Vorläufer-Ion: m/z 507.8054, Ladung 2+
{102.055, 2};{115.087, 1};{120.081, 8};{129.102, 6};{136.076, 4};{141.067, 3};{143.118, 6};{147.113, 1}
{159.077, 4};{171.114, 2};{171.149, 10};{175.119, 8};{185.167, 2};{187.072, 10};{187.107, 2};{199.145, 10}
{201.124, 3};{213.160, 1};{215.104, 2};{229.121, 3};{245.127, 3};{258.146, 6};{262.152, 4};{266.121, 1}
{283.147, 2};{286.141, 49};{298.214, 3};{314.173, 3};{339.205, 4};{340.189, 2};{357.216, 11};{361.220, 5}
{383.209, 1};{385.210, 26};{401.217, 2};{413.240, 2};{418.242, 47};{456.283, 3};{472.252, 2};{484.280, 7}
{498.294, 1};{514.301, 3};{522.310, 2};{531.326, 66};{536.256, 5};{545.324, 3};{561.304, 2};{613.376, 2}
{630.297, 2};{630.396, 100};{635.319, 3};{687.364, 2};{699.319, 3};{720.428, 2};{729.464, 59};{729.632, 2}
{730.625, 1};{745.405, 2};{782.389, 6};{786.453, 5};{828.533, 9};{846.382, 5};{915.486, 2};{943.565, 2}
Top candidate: ADVVVIGVSR, probability 99%
Modifications: none
Formula: C44H79N13O14
Precursor mass error: +9.2 ppm
Intensity explained: 84%
Cleavages seen: 9 of 9
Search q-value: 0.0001
From protein: Putative pyruvate, phosphate dikinase regulatory protein (SAMN02745219_00018, A0A1M6A5T5)
Protein positions: 161-170
Measured neutral mass: 1013.596 Da
Fragment assignments: 143.118 [internal IG-CO] | 159.077 [a2+] | 171.114 [internal IG] | 171.149 [internal VV-CO] | 175.119 [y1+] | 185.167 [internal VI-CO] | 187.072 [b2+] | 187.107 [internal VS] | 199.145 [internal VV] | 213.160 [internal VI] | 215.104 [internal DV] | 245.127 [y2-NH3+] | 258.146 [a3+] | 262.152 [y2+] | 286.141 [b3+] | 298.214 [internal VVV] | 314.173 [internal DVV] | 357.216 [a4+] | 361.220 [y3+] | 385.210 [b4+] | 401.217 [y4-NH3+] | 413.240 [internal DVVV] | 418.242 [y4+] | 456.283 [a5+] | 484.280 [b5+] | 514.301 [y5-NH3+] | 531.326 [y5+] | 630.396 [y6+] | 729.464 [y7+] | 828.533 [y8+] | 943.565 [y9+]

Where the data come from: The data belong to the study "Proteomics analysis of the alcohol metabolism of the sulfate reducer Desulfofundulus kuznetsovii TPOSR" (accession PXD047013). The sample comes from Desulfofundulus sp. TPOSR. Sample conditions: strain: TPOSR (DSM 110707); genome: GCF_011393055.1; material: cells; treatment: lactate (20 mM) as electron donor; time: mid-exponential phase. Peptides were produced with trypsin as the protease. Acquisition: HCD on Orbitrap Exploris 480.